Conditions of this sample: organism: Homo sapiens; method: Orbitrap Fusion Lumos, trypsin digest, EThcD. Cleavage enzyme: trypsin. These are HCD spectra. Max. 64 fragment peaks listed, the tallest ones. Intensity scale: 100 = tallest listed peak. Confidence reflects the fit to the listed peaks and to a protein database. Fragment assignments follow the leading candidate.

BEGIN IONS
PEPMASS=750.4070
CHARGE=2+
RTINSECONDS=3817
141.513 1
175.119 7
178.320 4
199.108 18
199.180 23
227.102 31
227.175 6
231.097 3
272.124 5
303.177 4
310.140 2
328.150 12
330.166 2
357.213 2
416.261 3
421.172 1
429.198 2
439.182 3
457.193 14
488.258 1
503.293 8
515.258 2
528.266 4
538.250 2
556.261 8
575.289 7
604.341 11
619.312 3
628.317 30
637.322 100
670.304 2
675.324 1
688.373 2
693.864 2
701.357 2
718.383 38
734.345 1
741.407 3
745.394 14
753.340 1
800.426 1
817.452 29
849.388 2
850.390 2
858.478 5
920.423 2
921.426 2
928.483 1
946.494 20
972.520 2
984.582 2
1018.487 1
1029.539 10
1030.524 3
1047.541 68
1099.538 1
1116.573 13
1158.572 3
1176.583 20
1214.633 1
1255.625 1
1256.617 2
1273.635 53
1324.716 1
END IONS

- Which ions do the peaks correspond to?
  * 175.119 = y1
* 199.108 = internal-PE-CO
* 199.180 = a2
* 227.102 = internal-PE
* 227.175 = b2
* 231.097 = internal-ET
* 303.177 = y2
* 310.140 = internal-PET-H2O
* 328.150 = internal-PET
* 330.166 = internal-TEV
* 416.261 = y3
* 457.193 = internal-PETE
* 503.293 = y4
* 556.261 = internal-PETEV
* 604.341 = y5
* 628.317 = y11-H2O^2
* 637.322 = y11^2
* 670.304 = internal-PETEVN
* 693.864 = y12^2
* 701.357 = y6-NH3
* 718.383 = y6
* 741.407 = p-H2O^2
* 800.426 = y7-NH3
* 817.452 = y7
* 928.483 = y8-H2O
* 946.494 = y8
* 1029.539 = y9-H2O
* 1030.524 = y9-NH3
* 1047.541 = y9
* 1158.572 = y10-H2O
* 1176.583 = y10
* 1255.625 = y11-H2O
* 1256.617 = y11-NH3
* 1273.635 = y11

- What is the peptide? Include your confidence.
  LIPETEVNTSLQR, probability 99%
Likely co-fragmented peptide: VDGLSGNLGISANQR (2+), giving b3 272.124, y4 488.258, y5 575.289, y6 688.373, y7 745.394, y8 858.478, y9 972.520, y11 1116.573